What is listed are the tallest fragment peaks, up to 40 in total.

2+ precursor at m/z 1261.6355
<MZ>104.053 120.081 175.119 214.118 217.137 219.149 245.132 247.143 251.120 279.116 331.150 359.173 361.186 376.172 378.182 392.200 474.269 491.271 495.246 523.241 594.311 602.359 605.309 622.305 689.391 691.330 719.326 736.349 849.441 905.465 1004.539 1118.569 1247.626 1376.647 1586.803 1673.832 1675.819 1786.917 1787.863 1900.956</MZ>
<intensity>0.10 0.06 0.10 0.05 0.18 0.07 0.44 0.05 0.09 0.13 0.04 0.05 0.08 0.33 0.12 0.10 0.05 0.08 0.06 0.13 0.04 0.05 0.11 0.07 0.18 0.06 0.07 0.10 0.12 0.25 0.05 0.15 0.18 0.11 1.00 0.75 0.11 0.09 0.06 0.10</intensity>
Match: MLMFVNISPLEENVSESLNSLR
Probability correct: 99%
Matched intensity: 93%
Bonds covered: 15 of 21
From protein: Kinesin-like protein KIFC1 (KIFC1, Q9BW19)
Residues: 634-655
Observed mass: 2521.256 Da
Annotated peaks:
mz,ion
1586.803,y14+
1673.832,y15+
245.132,b2+
376.172,b3+
905.465,y8+
689.391,y6+
1247.626,y11+
217.137,a2+
1118.569,y10+
279.116,internal MF
523.241,b4+
849.441,b7+
378.182,internal MFV
1376.647,y12+
736.349,b6+
1900.956,y17+
175.119,y1+
392.200,internal LMF
104.053,imm(M)
1786.917,y16+
251.120,internal MF-CO
491.271,internal LMFV
361.186,internal FVN
219.149,internal FV-CO
719.326,b6-NH3+
622.305,b5+
495.246,a4+
120.081,imm(F)
247.143,internal FV
602.359,y5+
474.269,internal FVNI
1004.539,y9+
214.118,internal VN
594.311,a5+

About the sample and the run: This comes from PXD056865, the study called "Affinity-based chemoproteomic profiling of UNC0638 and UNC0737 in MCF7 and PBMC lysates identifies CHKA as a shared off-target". The sample analysed here came from Homo sapiens. Affinity-based chemoproteomics was used to find protein targets of the G9a/GLP inhibitor UNC0638 and its inactive control UNC0737. A biotinylated UNC0638 analogue on streptavidin beads enriched binders from MCF7 or PBMC lysates pre-incubated with DMSO, UNC0638 or UNC0737 as competitors. The proteins underwent trypsin digestion. Spectra from Q Exactive. Charge deconvolution was applied to those fragments whose charge was readable.